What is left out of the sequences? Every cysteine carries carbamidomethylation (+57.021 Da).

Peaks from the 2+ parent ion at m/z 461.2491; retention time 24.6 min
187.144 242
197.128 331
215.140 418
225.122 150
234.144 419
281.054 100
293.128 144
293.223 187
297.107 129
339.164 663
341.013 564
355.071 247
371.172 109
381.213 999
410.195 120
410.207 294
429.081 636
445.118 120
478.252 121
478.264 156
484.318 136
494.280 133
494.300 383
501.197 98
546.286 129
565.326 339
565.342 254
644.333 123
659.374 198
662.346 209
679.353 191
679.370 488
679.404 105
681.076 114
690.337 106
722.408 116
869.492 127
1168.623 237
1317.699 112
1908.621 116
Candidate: ELNAIFSK (0.99)
Calculated mass: 920.4967 Da
Explained intensity: 43%
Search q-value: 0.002
Precursor neutral mass: 920.484 Da
Fragment matches: y2 at 234.144, y3 at 381.213, y4 at 494.300, y5 at 565.342, y6 at 679.370, y6-NH3 at 662.346, b2-H2O at 225.122, b3-H2O at 339.164, b4-H2O at 410.207, a2 at 215.140

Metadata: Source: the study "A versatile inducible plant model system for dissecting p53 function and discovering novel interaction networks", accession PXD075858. Species sampled: Arabidopsis thaliana. Experimental condition: genotype: XVE:p53 transgenic (inducible human p53); material: root culture; time: 24 h; medium: liquid Gamborg B5; extract: anti-p53 immunoprecipitation. The digestion used trypsin. Instrument for these spectra: TripleTOF 6600.